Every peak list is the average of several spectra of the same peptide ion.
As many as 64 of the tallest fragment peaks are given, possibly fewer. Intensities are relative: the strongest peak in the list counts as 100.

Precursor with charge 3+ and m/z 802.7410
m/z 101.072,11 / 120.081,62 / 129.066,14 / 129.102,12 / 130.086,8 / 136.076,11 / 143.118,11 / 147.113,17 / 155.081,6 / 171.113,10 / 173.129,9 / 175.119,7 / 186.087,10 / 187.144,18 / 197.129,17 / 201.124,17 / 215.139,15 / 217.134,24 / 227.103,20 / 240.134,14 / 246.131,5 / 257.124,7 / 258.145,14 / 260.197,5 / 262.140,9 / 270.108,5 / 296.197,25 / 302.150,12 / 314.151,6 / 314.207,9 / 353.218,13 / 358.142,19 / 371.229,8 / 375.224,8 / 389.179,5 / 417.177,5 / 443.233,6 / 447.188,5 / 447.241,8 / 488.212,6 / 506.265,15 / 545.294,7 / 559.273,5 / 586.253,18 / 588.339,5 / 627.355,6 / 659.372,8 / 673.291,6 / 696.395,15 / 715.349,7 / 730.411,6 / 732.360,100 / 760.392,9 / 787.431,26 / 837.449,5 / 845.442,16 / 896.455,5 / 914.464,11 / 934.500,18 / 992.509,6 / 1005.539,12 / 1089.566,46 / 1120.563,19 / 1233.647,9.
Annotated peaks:
Q immonium 101.072
F immonium 120.081
int. AG 129.066
y1-H2O 129.102
y1-NH3 130.086
y1 147.113
int. PG 155.081
int. TV-CO 173.129
int. GQ 186.087
a2 187.144
b2-H2O 197.129
int. TV 201.124
b2 215.139
int. PE 227.103
int. AGQ 257.124
y2 262.140
int. DPG 270.108
b3-H2O 296.197
int. PGF 302.150
b3 314.207
int. PEM 358.142
y3 375.224
int. DPGF 417.177
int. MTVD 447.188
y4 506.265
int. PEMLD 586.253
b6-H2O 627.355
int. PFIPEM 715.349
y6 732.360
b7 760.392
y7 845.442
b9-H2O 896.455
b9 914.464
y8 992.509
y9 1089.566
Top candidate: ITVMTVDPGFAGQPFIPEMLDK
Probability correct: 0.99
Other possibilities: -
Elemental formula: C110H172N24O32S2
Monoisotopic mass: 2405.2011 Da
Bond coverage: 12 of 21
Protein's organism: Escherichia coli
Residues the ladder does not order: I1-T2, M4-D7, P8-G9, F10-Q13, P17-E18

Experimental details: Sampled organism(s): Escherichia coli. Fragmentation was done with HCD.